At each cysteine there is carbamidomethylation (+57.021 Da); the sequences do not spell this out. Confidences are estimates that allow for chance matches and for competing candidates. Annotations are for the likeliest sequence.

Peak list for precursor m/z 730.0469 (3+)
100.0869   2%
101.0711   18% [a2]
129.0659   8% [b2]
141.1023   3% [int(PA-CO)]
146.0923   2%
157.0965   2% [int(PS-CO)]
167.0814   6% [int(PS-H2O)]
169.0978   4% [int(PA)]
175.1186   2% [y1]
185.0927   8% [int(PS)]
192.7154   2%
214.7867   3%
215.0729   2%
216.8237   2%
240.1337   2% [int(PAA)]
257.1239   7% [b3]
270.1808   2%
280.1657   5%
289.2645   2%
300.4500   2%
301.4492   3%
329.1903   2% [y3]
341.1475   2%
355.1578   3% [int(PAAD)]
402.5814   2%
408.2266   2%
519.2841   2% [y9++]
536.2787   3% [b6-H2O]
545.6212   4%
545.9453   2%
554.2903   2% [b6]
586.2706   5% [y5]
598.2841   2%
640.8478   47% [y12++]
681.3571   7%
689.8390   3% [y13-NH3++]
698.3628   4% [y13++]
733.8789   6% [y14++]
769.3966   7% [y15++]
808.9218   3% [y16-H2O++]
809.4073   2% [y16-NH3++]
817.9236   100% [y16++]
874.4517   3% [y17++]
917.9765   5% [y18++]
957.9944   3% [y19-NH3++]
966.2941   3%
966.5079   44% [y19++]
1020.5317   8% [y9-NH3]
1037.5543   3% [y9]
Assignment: GAQPSIPAADGSVPVVRPCPGR
Confidence in the match: 0.99
Modifications: only the fixed ones | Calculated monoisotopic mass: 2187.1219 Da | Precursor error: -1.4 ppm | Matched intensity: 86% | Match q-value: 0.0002

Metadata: This one is from Sus scrofa domesticus. Proteins were subjected to digestion with trypsin. Recorded with HCD fragmentation (instrument: Q Exactive HF).